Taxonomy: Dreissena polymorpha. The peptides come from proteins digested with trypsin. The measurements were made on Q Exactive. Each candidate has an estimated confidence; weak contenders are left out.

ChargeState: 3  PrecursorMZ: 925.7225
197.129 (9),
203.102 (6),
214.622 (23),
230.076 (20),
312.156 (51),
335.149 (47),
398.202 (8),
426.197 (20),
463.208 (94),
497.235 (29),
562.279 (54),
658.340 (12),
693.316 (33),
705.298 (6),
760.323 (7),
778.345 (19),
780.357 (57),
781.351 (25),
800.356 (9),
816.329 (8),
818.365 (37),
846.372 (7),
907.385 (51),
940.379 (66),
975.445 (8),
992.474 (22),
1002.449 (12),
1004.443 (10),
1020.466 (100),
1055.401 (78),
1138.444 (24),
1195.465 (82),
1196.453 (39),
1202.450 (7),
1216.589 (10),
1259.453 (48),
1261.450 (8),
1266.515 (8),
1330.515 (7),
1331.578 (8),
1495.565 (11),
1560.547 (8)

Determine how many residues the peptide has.
24 residues.

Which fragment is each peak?
335.149 y2 +C[Carbamidomethyl]R
463.208 y3 +Q
562.279 y4 +V
693.316 y5 +M
780.357 y6 +S
940.379 y7 +C[Carbamidomethyl]
1055.401 y8 +D
1202.450 y9 +M[Oxidation]
1259.453 y10 +G
1330.515 y11 +A
203.102 b2 +TT
778.345 b7
907.385 b8 +E
1020.466 b9 +I
1216.589 b11 +PV
1138.444 y9-CH4SO
1195.465 y10-CH4SO
1495.565 y13-CH4SO
760.323 b7-H2O
1002.449 b9-H2O
992.474 a9
197.129 internal PV
230.076 internal DN
312.156 internal PVD
426.197 internal PVDN
497.235 internal PVDNA

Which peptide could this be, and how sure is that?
{"TTC[Carbamidomethyl]GTKEEIPVDNAGM[Oxidation]DC[Carbamidomethyl]SMVQC[Carbamidomethyl]R": "almost certain"}

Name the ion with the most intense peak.
Identity of m/z 1020.466: b9 - the first 9 residues (TTCGTKEEI), charge 1+.

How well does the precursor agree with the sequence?
Calculated m/z: 925.7219; error: +0.7 ppm.

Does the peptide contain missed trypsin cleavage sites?
The enzyme failed to cut after K6, giving a count of 1.

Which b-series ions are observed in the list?
b2, b7, b8, b9 and b11.